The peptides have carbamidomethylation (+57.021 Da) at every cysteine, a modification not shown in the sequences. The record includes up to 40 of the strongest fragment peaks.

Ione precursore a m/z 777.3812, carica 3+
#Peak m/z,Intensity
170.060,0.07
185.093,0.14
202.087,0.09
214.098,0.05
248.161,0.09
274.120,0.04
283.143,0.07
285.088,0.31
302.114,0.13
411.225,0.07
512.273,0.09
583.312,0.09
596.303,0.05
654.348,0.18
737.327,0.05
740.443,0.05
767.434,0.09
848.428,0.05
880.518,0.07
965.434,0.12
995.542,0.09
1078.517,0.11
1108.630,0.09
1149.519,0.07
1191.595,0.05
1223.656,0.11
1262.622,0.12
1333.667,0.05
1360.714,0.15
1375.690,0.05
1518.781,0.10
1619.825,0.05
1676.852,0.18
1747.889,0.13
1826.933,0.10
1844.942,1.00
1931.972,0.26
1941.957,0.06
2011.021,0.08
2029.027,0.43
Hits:
1. WDPSPAGTSAHDLDLIAATYTK, 0.99
Elemental formula: C104H156N26O35 | Theoretical neutral mass: 2329.1226 Da | Mass error: -0.4 ppm | Backbone bonds with an ion: 18 of 21 | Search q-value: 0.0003 | Protein: General stress protein 16U (yceD3, A0ABY3YYY0) | Position in protein: 17-38 | Organism: Streptomyces rimosus | Residues whose order the peaks leave open: W1-D2, S9-A10, T21-K22
Fragment matches: 248.161 -> y2, 411.225 -> y3, 512.273 -> y4, 583.312 -> y5, 654.348 -> y6, 767.434 -> y7, 880.518 -> y8, 995.542 -> y9, 1108.630 -> y10, 1223.656 -> y11, 1360.714 -> y12, 1518.781 -> y14, 1619.825 -> y15, 1676.852 -> y16, 1747.889 -> y17, 1844.942 -> y18, 1931.972 -> y19, 2029.027 -> y20, 302.114 -> b2, 1826.933 -> y18-18, 2011.021 -> y20-18, 274.120 -> a2, 185.093 -> int PS

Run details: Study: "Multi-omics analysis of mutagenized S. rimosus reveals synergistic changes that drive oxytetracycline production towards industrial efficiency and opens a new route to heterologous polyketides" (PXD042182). Sample source (organism): Streptomyces rimosus subsp. rimosus. Experimental condition: material: cells. The proteins were cleaved with trypsin. Acquisition was done on Q Exactive HF. These are deconvoluted peaks, so an ion of higher charge, the precursor included, can appear at its 1+ m/z.